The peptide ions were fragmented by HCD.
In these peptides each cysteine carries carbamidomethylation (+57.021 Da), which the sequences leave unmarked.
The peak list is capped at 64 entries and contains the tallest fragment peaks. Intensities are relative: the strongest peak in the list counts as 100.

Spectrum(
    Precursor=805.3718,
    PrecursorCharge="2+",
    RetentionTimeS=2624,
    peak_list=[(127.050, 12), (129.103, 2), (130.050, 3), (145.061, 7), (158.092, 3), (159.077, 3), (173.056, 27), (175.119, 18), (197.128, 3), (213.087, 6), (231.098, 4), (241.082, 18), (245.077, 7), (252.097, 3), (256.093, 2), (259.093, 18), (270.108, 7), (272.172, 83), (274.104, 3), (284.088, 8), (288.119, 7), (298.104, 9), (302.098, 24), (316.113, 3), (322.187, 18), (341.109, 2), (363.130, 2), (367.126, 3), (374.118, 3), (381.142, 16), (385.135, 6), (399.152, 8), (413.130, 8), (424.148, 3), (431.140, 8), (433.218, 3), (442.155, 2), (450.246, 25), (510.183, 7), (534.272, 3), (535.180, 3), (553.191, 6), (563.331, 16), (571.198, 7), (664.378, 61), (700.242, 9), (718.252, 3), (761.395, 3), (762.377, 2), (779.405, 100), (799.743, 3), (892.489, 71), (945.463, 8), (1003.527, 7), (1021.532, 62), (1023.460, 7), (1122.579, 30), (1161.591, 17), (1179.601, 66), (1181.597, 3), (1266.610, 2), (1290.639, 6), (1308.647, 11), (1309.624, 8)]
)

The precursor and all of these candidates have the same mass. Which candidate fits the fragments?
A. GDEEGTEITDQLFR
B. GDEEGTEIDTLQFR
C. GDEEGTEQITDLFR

Final answer: B, GDEEGTEIDTLQFR.

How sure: near certain
Fragment matches: y6 = 779.405, y7 = 892.489, y10 = 1179.601, y8 = 1021.532, y5 = 664.378, y9 = 1122.579, b2 = 173.056, y3 = 450.246, b3 = 302.098, y1 = 175.119, int. EE-18 = 241.082, int. EE = 259.093, y2 = 322.187, y10-18 = 1161.591, y4 = 563.331, y11 = 1308.647, b7-18 = 700.242, int. EEG-18 = 298.104, b3-18 = 284.088, b4-18 = 413.130, b4 = 431.140, y8-18 = 1003.527, b6-18 = 571.198, int. EGT-18 = 270.108, a2 = 145.061, int. EGT = 288.119, int. DE = 245.077, y11-18 = 1290.639, int. TE-18 = 213.087, int. TE = 231.098, b7 = 718.252, int. GT = 159.077, int. EEG = 316.113, y6-18 = 761.395, y3-17 = 433.218, int. DEE = 374.118, a3 = 274.104, y1-17 = 158.092, y6-17 = 762.377